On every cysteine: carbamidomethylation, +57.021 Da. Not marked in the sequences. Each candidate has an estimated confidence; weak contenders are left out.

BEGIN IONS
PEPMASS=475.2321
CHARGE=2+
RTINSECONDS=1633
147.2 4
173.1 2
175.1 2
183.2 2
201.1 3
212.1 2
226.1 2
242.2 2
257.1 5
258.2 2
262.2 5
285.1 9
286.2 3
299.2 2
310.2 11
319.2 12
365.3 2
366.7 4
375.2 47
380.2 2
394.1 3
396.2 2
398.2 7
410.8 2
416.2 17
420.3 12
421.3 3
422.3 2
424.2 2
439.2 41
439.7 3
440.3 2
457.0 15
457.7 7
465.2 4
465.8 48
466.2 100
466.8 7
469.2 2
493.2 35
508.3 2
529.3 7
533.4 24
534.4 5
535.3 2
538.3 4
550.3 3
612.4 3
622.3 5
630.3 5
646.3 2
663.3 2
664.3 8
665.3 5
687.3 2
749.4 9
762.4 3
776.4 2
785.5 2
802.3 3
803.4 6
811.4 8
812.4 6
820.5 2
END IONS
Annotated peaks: y1 147.2 | b2 201.1 | y2 310.2 | y6^2 375.2 | b4-H2O 394.1 | y3 439.2 | prec-H2O^2 466.2 | b5-H2O 493.2 | y4 538.3 | b6-H2O 622.3 | y6 749.4 | b7-H2O 785.5 | y7-H2O 802.3
Top hit: EAPNVEYK (confidence 99%)
Formula: C42H64N10O15 | Theoretical neutral mass: 948.4553 Da | Mass error: -5.9 ppm | Share of listed intensity explained: 49% | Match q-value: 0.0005 | Source protein: 40S ribosomal protein S7 (AB1Y20_011119, A0AB34ILN5) | Protein positions: 160-167 | Organism: Prymnesium parvum | Precursor neutral mass: 948.450 Da | Residues whose order the peaks leave open: E1-A2, P3-N4

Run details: Organism: Prymnesium parvum. Protein digestion was performed with trypsin. The mass spectrometer used was Orbitrap Fusion, with CID as the fragmentation method. The fragment scans are low resolution (about ±0.5 m/z).